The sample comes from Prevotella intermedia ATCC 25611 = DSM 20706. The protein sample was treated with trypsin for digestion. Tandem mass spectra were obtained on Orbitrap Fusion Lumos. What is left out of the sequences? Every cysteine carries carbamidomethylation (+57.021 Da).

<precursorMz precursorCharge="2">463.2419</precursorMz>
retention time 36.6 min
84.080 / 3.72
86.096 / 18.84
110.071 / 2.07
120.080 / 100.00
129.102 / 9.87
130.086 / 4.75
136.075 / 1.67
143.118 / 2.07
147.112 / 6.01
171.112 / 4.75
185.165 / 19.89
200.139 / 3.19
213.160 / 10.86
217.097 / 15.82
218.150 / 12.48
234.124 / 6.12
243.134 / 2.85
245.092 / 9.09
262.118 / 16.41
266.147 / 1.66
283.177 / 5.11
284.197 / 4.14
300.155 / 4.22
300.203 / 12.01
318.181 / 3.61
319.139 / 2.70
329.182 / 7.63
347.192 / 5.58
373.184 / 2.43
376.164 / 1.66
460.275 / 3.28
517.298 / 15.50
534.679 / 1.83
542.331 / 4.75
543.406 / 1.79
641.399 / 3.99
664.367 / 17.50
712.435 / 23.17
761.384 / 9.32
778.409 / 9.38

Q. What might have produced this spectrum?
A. FNFGLEAK (confidence 0.99)

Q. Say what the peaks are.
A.
mz,ion
147.112,y1
218.150,y2
347.192,y3
460.275,y4
517.298,y5
664.367,y6
778.409,y7
262.118,b2
129.102,y1-H2O
130.086,y1-NH3
200.139,y2-H2O
329.182,y3-H2O
761.384,y7-NH3
245.092,b2-NH3
234.124,a2
143.118,int. GL-CO
171.112,int. GL
243.134,int. LE
300.155,int. GLE
318.181,int. FGL
319.139,int. NFG
84.080,imm(K-NH3)
86.096,imm(L/I)
120.080,imm(F)